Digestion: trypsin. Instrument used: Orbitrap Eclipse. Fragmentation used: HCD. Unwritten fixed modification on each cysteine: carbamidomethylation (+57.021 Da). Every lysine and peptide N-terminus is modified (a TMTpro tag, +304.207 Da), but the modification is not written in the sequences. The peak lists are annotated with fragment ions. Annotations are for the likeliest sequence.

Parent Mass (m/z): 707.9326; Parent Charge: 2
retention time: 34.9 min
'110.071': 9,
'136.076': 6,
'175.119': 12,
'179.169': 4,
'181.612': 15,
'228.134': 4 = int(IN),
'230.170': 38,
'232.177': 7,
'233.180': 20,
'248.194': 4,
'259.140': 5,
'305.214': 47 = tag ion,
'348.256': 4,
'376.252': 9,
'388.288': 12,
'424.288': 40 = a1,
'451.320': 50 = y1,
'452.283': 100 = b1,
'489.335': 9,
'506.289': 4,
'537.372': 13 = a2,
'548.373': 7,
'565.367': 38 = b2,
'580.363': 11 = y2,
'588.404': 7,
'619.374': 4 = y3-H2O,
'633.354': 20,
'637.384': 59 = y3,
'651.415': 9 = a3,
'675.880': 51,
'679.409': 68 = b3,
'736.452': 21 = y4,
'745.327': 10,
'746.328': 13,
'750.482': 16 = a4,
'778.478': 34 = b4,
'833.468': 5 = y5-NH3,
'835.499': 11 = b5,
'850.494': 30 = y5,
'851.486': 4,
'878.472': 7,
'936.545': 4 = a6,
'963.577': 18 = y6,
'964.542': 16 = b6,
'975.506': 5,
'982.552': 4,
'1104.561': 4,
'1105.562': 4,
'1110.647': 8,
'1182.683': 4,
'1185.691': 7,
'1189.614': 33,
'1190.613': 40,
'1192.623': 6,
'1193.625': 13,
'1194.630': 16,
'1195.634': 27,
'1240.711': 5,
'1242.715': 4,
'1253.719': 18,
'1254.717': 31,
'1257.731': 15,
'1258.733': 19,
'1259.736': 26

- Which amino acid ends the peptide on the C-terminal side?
  Residue: lysine (K).

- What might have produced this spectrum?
  FINVGEK, 0.99

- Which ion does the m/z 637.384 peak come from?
  The identity of the m/z 637.384 peak is y3: the last 3 residues (GEK), charge 1+.

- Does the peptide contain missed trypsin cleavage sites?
  Zero missed sites.

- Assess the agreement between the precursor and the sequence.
  Theoretical m/z 707.9311; mass error +2.1 ppm.